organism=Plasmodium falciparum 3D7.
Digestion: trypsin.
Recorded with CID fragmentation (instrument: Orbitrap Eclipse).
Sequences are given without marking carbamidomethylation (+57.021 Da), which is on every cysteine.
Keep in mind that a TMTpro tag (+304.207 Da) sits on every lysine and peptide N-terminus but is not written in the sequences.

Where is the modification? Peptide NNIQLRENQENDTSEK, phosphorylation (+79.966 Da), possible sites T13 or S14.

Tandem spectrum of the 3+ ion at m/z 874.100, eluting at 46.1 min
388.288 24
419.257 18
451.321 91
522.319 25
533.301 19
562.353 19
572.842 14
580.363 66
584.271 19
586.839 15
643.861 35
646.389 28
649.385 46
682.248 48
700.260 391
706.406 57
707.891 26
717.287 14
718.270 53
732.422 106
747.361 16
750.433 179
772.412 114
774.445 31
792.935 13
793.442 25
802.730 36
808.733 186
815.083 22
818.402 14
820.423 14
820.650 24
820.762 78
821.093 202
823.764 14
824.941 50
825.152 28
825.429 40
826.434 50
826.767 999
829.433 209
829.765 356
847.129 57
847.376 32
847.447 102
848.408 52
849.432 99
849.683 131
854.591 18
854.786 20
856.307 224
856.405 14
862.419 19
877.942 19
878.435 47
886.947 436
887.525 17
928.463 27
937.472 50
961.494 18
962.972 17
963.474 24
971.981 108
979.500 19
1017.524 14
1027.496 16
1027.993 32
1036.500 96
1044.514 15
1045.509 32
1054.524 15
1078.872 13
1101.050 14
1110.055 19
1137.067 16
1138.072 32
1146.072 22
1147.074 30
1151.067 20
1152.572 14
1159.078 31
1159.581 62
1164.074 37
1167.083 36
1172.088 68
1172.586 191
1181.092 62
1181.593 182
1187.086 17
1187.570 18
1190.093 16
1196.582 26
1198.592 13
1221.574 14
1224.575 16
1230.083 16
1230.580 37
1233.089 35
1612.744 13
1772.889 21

Position of the modification: S14. Written out: NNIQLRENQENDTS[Phospho]EK. Compatible with y3 at 747.361 and b13++ at 937.472: S14. Not compatible: T13.

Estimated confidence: 99%
Annotation: 419.26 is b1 | 451.32 is y1 | 522.32 is b6++ | 533.30 is b2 | 562.35 is y2-H2O | 580.36 is y2 | 586.84 is b7++ | 643.86 is b8++ | 646.39 is b3 | 649.39 is y3-H3PO4 | 707.89 is b9++ | 747.36 is y3 | 750.43 is y4-H3PO4 | 772.41 is b10++ | 774.45 is b4 | 818.40 is y11-H3PO4++ | 820.42 is b11-H2O++ | 829.43 is b11++ | 848.41 is y4 | 877.94 is b12-H2O++ | 878.44 is b12-NH3++ | 886.95 is b12++ | 887.53 is b5 | 928.46 is b13-H2O++ | 937.47 is b13++ | 971.98 is b14-H3PO4++ | 979.50 is y6-H3PO4 | 1036.50 is b15-H3PO4++ | 1772.89 is b12